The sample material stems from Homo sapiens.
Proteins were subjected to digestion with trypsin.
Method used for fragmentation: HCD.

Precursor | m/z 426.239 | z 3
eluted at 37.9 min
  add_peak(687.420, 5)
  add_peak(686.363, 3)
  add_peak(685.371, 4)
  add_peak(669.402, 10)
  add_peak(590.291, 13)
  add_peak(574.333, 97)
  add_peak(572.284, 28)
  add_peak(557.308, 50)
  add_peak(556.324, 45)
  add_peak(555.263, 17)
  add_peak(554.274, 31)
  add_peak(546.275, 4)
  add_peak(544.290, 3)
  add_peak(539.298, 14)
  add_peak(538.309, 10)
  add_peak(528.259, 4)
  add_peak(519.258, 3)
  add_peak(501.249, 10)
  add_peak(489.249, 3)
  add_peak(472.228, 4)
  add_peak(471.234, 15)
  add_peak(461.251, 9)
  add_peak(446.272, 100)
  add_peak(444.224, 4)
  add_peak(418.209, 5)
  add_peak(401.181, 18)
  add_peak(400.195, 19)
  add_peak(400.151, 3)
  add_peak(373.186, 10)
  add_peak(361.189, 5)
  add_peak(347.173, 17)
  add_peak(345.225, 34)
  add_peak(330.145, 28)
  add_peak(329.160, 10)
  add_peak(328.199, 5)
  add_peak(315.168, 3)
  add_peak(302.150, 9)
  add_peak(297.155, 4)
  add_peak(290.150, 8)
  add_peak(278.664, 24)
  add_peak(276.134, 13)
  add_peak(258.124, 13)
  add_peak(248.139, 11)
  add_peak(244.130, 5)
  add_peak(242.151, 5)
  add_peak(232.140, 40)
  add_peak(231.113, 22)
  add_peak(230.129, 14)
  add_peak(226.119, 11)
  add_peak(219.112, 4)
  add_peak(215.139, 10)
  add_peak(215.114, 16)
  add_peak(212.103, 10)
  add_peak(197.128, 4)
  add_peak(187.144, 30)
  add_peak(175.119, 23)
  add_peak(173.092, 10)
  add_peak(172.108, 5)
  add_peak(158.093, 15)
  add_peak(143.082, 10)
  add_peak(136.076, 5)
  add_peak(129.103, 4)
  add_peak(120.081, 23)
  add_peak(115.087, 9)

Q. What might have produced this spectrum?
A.
- QFAAATIQTIGR, probability 0.99

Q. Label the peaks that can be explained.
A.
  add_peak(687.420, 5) y6
  add_peak(686.363, 3) ?
  add_peak(685.371, 4) b7-H2O
  add_peak(669.402, 10) y6-H2O
  add_peak(590.291, 13) b6
  add_peak(574.333, 97) y5
  add_peak(572.284, 28) b6-H2O
  add_peak(557.308, 50) y5-NH3
  add_peak(556.324, 45) y5-H2O
  add_peak(555.263, 17) ?
  add_peak(554.274, 31) ?
  add_peak(546.275, 4) ?
  add_peak(544.290, 3) ?
  add_peak(539.298, 14) ?
  add_peak(538.309, 10) ?
  add_peak(528.259, 4) ?
  add_peak(519.258, 3) ?
  add_peak(501.249, 10) ?
  add_peak(489.249, 3) b5
  add_peak(472.228, 4) ?
  add_peak(471.234, 15) b5-H2O
  add_peak(461.251, 9) a5
  add_peak(446.272, 100) y4
  add_peak(444.224, 4) ?
  add_peak(418.209, 5) b4
  add_peak(401.181, 18) b4-NH3
  add_peak(400.195, 19) b4-H2O
  add_peak(400.151, 3) ?
  add_peak(373.186, 10) ?
  add_peak(361.189, 5) internal FAAA
  add_peak(347.173, 17) b3
  add_peak(345.225, 34) y3
  add_peak(330.145, 28) b3-NH3
  add_peak(329.160, 10) b3-H2O
  add_peak(328.199, 5) y3-NH3
  add_peak(315.168, 3) internal AAAT
  add_peak(302.150, 9) ?
  add_peak(297.155, 4) ?
  add_peak(290.150, 8) internal FAA
  add_peak(278.664, 24) y5-H2O++
  add_peak(276.134, 13) b2
  add_peak(258.124, 13) b2-H2O
  add_peak(248.139, 11) a2
  add_peak(244.130, 5) internal AAT
  add_peak(242.151, 5) internal IQ
  add_peak(232.140, 40) y2
  add_peak(231.113, 22) ?
  add_peak(230.129, 14) ?
  add_peak(226.119, 11) internal AAT-H2O
  add_peak(219.112, 4) internal FA
  add_peak(215.139, 10) internal TI
  add_peak(215.114, 16) y2-NH3
  add_peak(212.103, 10) ?
  add_peak(197.128, 4) internal TI-H2O
  add_peak(187.144, 30) internal TI-CO
  add_peak(175.119, 23) y1
  add_peak(173.092, 10) internal AT
  add_peak(172.108, 5) ?
  add_peak(158.093, 15) y1-NH3
  add_peak(143.082, 10) internal AA
  add_peak(136.076, 5) ?
  add_peak(129.103, 4) ?
  add_peak(120.081, 23) immonium F
  add_peak(115.087, 9) internal AA-CO

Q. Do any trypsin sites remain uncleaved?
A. No site was missed.